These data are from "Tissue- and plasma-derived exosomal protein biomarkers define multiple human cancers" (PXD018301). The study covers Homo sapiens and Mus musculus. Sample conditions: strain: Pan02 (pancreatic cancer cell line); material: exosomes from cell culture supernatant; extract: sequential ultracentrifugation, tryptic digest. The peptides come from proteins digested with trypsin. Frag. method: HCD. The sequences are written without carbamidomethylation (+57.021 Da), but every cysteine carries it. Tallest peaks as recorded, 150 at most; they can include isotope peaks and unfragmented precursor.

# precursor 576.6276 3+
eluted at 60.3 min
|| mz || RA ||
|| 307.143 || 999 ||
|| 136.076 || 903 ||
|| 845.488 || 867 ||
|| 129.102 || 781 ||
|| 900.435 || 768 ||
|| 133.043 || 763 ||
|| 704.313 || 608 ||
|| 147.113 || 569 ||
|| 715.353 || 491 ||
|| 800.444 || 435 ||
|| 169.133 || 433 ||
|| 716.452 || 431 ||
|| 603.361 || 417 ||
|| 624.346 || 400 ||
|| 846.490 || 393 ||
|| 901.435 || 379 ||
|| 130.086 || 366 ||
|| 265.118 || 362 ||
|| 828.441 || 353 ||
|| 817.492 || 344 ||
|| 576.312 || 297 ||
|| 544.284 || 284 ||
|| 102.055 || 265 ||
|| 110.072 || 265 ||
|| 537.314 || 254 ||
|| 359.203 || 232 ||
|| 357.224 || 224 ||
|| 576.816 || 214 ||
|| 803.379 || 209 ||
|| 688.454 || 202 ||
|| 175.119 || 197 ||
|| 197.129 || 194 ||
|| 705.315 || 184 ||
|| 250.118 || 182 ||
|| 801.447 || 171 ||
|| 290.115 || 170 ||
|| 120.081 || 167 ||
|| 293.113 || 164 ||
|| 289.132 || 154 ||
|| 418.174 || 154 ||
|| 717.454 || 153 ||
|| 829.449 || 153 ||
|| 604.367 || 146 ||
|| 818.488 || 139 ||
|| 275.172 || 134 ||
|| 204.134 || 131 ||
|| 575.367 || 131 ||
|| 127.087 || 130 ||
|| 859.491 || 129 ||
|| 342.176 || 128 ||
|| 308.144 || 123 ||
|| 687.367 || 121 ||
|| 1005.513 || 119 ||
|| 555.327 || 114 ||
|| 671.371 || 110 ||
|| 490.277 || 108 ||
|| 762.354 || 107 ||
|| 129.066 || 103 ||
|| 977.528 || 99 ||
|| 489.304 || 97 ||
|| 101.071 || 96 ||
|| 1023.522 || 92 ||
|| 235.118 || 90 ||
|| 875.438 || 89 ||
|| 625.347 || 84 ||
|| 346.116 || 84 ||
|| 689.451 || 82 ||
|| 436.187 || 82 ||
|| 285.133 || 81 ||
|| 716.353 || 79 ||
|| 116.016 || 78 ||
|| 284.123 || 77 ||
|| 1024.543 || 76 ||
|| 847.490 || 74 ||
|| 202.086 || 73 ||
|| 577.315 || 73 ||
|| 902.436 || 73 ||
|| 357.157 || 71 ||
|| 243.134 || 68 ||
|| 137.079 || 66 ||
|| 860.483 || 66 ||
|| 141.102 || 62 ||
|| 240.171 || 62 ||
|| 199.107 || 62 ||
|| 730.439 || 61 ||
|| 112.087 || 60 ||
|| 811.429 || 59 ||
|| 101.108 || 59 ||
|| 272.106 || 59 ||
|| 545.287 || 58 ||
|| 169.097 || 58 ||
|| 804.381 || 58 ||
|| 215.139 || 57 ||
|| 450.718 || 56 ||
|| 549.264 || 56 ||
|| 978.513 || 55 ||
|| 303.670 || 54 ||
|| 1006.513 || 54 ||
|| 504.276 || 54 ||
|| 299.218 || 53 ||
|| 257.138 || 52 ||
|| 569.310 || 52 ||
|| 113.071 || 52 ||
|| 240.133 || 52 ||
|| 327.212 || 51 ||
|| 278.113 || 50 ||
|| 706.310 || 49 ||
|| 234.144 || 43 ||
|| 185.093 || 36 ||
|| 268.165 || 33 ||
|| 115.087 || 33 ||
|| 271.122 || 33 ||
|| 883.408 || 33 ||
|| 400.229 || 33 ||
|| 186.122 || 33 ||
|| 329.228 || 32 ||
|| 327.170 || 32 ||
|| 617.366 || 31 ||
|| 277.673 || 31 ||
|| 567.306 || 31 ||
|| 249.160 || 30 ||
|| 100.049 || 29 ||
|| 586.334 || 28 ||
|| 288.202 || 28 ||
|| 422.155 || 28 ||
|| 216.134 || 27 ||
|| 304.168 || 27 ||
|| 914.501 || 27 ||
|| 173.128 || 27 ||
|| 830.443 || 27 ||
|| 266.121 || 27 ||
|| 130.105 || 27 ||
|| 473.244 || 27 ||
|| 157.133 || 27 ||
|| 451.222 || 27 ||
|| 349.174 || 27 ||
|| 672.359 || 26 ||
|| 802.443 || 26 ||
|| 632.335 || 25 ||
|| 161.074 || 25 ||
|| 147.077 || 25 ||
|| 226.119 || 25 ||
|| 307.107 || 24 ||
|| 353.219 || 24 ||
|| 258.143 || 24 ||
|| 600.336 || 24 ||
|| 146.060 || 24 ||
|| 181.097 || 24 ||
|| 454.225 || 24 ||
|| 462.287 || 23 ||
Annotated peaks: {"101.071": "imm(Q)", "112.087": "imm(R-NH3)", "133.043": "imm(C(cam))", "175.119": "y(1)", "329.228": "a(3)", "342.176": "y(3)-NH3", "346.116": "int. CGQ", "349.174": "b(6)-H2O 2+", "357.157": "int. PVC", "357.224": "b(3)", "359.203": "y(3)", "450.718": "y(8) 2+", "451.222": "y(8) 2+ isotope", "504.276": "b(9)-NH3 2+", "537.314": "b(5)-H2O", "544.284": "y(5)", "545.287": "y(5) isotope", "555.327": "b(5)", "704.313": "y(6)", "705.315": "y(6) isotope", "715.353": "b(6)", "716.353": "b(6) isotope", "800.444": "a(7)", "801.447": "a(7) isotope", "802.443": "a(7) 2nd isotope", "803.379": "y(7)", "804.381": "y(7) isotope", "828.441": "b(7)", "829.449": "b(7) isotope", "883.408": "y(8)-NH3", "900.435": "y(8)", "901.435": "y(8) isotope", "902.436": "y(8) 2nd isotope"}
Candidate sequences: {"RSLPTCLPVCGQPSR": 0.99}
PTMs: only the fixed ones | Formula: C71H122N24O22S2 | Calculated mass: 1726.8607 Da | Precursor mass error: +0.2 ppm | Share of listed intensity explained: 31% | Bond coverage: 9 of 14 | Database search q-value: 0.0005 | Observed mass: 1726.861 Da | Order not fixed by the main ion series: R1-L3, P4-T5, G11-Q12, P13-S14